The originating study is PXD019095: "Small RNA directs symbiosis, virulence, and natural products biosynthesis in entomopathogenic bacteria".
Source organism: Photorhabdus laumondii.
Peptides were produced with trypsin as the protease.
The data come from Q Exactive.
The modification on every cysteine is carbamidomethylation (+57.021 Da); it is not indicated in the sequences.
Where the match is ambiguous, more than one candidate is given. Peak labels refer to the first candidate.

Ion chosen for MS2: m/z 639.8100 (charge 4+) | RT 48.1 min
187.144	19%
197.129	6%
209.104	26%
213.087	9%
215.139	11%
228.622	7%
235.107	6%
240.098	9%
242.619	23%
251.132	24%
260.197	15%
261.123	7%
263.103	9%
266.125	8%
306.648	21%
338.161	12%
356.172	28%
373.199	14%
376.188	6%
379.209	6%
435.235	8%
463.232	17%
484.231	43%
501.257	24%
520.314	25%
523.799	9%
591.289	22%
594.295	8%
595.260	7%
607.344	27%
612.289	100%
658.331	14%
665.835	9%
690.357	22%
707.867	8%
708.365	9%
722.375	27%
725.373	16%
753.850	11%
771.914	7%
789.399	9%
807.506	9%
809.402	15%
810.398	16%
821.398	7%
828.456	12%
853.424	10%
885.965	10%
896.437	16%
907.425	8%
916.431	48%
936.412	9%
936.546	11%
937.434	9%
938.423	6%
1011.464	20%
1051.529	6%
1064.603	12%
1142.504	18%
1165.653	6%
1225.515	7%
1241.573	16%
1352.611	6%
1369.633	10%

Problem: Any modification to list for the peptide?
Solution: No, none.

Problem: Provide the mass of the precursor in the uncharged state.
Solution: The value is 2555.211 Da, the product of (m/z − 1.00728) and 4.

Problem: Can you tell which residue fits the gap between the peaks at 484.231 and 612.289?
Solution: The separation is 128.058, consistent with glutamine (Q) at residue mass 128.059.

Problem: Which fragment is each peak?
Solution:
b2	209.104
internal PD	213.087
b4 2+	242.619
y2	260.197
internal PY	261.123
internal HQ	266.125
b5 2+	306.648
b3-H2O	338.161
b3	356.172
internal IHQ	379.209
internal PDIH	463.232
b4	484.231
y4	520.314
internal PDIHQ	591.289
b5-NH3	595.260
y5	607.344
b5	612.289
b11 2+	658.331
internal PDIHQV	690.357
b12 2+	707.867
b12 2+ isotope	708.365
y6	722.375
b6	725.373
y13 2+	753.850
y7	809.402
y14 2+	810.398
y8	896.437
y16-H2O 2+	907.425
y16 2+	916.431
y9	1011.464
y10	1142.504
y11	1241.573
y12-NH3	1352.611
y12	1369.633

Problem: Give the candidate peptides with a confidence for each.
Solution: HAFQQLPDIHQVMDSSDSPYIK (prob. 99%)
Likely also present: ITQESLYLALK (2+), giving b2 215.139, y7 807.506, y8 936.546, y9 1064.603, y10 1165.653